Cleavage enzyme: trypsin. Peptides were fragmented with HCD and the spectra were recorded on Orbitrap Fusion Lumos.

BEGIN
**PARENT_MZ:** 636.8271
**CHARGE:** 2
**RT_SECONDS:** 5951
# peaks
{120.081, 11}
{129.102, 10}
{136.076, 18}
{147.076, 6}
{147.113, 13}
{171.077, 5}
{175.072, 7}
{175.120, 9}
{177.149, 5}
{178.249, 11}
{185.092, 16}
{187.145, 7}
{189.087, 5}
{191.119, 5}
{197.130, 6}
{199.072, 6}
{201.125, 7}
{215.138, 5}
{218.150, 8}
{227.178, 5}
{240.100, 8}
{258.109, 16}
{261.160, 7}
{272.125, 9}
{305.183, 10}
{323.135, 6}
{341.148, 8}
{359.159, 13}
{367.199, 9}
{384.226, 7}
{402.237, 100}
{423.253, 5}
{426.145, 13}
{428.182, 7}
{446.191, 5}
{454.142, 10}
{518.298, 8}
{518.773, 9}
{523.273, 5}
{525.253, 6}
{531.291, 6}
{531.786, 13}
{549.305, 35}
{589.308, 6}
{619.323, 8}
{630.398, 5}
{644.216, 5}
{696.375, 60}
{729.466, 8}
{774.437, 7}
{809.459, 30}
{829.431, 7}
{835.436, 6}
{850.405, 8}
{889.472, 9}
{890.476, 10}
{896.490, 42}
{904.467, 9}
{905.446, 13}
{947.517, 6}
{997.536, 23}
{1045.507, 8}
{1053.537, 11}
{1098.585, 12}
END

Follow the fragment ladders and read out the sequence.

Since the precursor at m/z 636.8271 has charge 2+, its neutral mass is 1271.640 Da.

Take water plus a proton (19.018) as the start and read the y series from the C-terminus:
y1 147.113: +128.095 = K
y2 218.150: +71.037 = A
y3 305.183: +87.033 = S
y4 402.237: +97.054 = P
y5 549.305: +147.068 = F
y6 696.375: +147.070 = F
y7 809.459: +113.084 = L/I
y8 896.490: +87.031 = S
y9 997.536: +101.046 = T
y10 1098.585: +101.049 = T
Beyond the last y ion, up to the whole peptide (MH+): 174.06 = possibly S + S

These singly charged ions give only part of the sequence: (174.06 Da)TTSLFFPSAK. Any L could be I.

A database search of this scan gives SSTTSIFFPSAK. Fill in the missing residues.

SS accounts for the 174.06 gap (calc. 174.064).
Total: 1271.640 Da calculated, 1271.640 Da from the precursor.

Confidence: 0.99
Peaks accounted for:
m/z 120.081: imm F
m/z 129.102: y1-H2O
m/z 147.076: a2
m/z 147.113: y1
m/z 171.077: int. ST-H2O
m/z 175.072: b2
m/z 185.092: int. PS
m/z 189.087: int. ST
m/z 201.125: y2-NH3
m/z 218.150: y2
m/z 258.109: b3-H2O
m/z 261.160: int. IF
m/z 305.183: y3
m/z 359.159: b4-H2O
m/z 384.226: y4-H2O
m/z 402.237: y4
m/z 446.191: b5-H2O
m/z 531.291: y5-H2O
m/z 549.305: y5
m/z 696.375: y6
m/z 809.459: y7
m/z 896.490: y8
m/z 997.536: y9
m/z 1098.585: y10